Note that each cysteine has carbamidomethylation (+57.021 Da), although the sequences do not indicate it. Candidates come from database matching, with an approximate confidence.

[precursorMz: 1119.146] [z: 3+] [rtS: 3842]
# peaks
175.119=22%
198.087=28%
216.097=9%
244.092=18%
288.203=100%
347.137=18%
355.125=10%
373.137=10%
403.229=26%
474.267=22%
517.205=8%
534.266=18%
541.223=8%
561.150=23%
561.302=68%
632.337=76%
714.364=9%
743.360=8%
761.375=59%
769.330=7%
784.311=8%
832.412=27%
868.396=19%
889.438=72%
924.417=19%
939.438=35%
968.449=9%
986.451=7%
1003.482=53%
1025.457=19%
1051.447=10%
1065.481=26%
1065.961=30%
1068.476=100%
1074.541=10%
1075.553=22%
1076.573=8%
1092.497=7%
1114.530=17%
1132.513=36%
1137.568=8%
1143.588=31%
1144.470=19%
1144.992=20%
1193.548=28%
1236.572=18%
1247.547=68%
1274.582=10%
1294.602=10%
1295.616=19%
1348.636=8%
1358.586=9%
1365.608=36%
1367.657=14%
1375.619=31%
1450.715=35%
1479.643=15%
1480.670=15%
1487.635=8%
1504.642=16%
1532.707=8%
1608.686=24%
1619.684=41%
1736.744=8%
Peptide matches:
1. [Carbamyl]-TAMSTPHVAEPAENEQDEQDENGAEASADLR (99%)
PTMs: carbamylation on the N-terminus | Formula: C133H207N41O59S | Calculated mass: 3354.4178 Da | Protein: Moesin (MSN, P26038) | Protein positions: 465-495 | Protein's organism: Homo sapiens | Neutral mass: 3354.416 Da
Peak assignments: y1 (175.119) | b2-H2O (198.087) | b2 (216.097) | int EN (244.092) | y2 (288.203) | b3 (347.137) | int ENE-H2O (355.125) | int ENE (373.137) | y3 (403.229) | y4 (474.267) | b5-H2O (517.205) | int PHVAE (534.266) | int PAENE (541.223) | y5 (561.302) | y6 (632.337) | y7-H2O (743.360) | y7 (761.375) | b7 (769.330) | y8 (832.412) | b8 (868.396) | y9 (889.438) | b9 (939.438) | y10-NH3 (986.451) | y10 (1003.482) | y19-H2O(2+) (1051.447) | b10 (1068.476) | y11-H2O (1114.530) | y11 (1132.513) | y21(2+) (1144.470) | b12 (1236.572) | y12 (1247.547) | y13-NH3 (1358.586) | b13 (1365.608) | y13 (1375.619) | b14 (1479.643) | y14-NH3 (1487.635) | y14 (1504.642) | b15 (1608.686) | y15 (1619.684) | b16 (1736.744)

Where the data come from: Organism: Homo sapiens. The sample: strain: NB4; material: cells; medium: RPMI-1640; method: label-free nanoLC-MS/MS, Q Exactive, Top10 HCD. The sample was digested using trypsin. The experiment used HCD for fragmentation.